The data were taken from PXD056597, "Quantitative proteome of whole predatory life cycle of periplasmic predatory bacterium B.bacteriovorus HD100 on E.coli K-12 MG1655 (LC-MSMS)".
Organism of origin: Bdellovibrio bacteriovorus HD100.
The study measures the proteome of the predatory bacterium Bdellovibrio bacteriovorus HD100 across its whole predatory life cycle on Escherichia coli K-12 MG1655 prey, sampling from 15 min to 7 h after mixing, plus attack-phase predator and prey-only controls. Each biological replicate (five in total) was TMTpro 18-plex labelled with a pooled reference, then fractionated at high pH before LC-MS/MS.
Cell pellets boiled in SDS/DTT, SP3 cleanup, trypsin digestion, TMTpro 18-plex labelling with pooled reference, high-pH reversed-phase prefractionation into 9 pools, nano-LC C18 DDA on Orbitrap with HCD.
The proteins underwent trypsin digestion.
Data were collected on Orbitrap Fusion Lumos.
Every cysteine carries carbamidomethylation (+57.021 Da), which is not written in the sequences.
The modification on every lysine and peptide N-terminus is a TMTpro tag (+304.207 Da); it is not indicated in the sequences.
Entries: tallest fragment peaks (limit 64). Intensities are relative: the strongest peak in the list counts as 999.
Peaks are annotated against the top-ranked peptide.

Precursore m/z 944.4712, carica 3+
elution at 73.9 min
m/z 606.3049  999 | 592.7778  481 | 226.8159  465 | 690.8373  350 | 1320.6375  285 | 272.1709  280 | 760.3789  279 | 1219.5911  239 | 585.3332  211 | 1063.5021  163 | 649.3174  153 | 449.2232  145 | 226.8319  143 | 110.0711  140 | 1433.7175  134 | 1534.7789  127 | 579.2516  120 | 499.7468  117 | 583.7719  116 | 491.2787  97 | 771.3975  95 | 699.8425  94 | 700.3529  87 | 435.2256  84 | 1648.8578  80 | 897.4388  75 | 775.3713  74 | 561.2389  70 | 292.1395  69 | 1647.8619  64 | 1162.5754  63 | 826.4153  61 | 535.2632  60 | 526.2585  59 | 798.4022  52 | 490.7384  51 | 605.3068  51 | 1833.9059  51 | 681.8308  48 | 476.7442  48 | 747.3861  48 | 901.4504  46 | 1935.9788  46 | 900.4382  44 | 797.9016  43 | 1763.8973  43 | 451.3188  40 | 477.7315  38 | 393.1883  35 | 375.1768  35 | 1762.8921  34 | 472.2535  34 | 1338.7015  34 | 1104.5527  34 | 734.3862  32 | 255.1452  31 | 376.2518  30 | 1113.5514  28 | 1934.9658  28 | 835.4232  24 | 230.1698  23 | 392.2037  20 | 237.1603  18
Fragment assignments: [(272.1709, "y2 +PR"), (472.2535, "y4 +AE"), (585.3332, "y5 +L"), (700.3529, "y6 +D"), (771.3975, "y7 +A"), (900.4382, "y8 +E"), (1063.5021, "y9 +Y"), (1162.5754, "y10 +V"), (1219.5911, "y11 +G"), (1320.6375, "y12 +T"), (1433.7175, "y13 +L"), (1534.7789, "y14 +T"), (1647.8619, "y15 +L"), (1762.8921, "y16 +D"), (1833.9059, "y17 +A"), (1934.9658, "y18 +T"), (1113.5514, "y21++ +PGH"), (376.2518, "b1 +A"), (491.2787, "b2 +D"), (606.3049, "b3 +D"), (760.3789, "b5 +PG"), (897.4388, "b6 +H"), (449.2232, "b6++"), (499.7468, "b7++ +T"), (535.2632, "b8++ +A"), (592.7778, "b9++ +D"), (649.3174, "b10++ +L"), (699.8425, "b11++ +T"), (835.4232, "b14++ +LTG"), (255.1452, "y2-NH3"), (1104.5527, "y21-H2O++"), (490.7384, "b7-H2O++"), (526.2585, "b8-H2O++"), (583.7719, "b9-H2O++"), (690.8373, "b11-H2O++"), (747.3861, "b12-H2O++"), (797.9016, "b13-H2O++"), (826.4153, "b14-H2O++"), (292.1395, "int. PGH"), (393.1883, "int. PGHT"), (579.2516, "int. PGHTAD"), (110.0711, "H immonium"), (798.4022, "b13-H2O++ M+1"), (1648.8578, "y15 M+1"), (1763.8973, "y16 M+1"), (1935.9788, "y18 M+1")]
Sequence: ADDPGHTADLTLTGVYEADLAEPR
Chance of being right: 0.99
Competing matches: none found
PTMs: only the fixed ones | Molecular formula: C116[13C]7H192N30[15N]2O44 | Calculated monoisotopic mass: 2830.3946 Da | Cleavages seen: 20 of 23